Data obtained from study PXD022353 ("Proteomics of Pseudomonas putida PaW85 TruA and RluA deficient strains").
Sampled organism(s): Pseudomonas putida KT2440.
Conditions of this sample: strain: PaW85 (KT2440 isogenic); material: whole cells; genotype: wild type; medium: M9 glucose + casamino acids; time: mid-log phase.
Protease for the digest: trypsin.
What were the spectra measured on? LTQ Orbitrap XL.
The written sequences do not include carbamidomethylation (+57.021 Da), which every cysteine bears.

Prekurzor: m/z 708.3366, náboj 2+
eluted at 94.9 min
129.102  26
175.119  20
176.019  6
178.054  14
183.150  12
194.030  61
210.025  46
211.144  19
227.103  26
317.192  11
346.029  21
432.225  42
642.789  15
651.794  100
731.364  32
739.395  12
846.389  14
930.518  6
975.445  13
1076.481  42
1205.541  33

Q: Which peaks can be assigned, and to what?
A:
175.119  y1
317.192  y3
432.225  y4
731.364  y7
846.389  y8
975.445  y9
1076.481  y10
1205.541  y11
651.794  y12++
211.144  b2
642.789  y12-H2O++
183.150  a2
227.103  internal-PE

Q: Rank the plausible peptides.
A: LPETEDGLEDAAR (99%)

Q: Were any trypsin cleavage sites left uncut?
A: There are none.

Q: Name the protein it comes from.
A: threonine-phosphate decarboxylase (cobC, Q88M98), residues 47 to 59.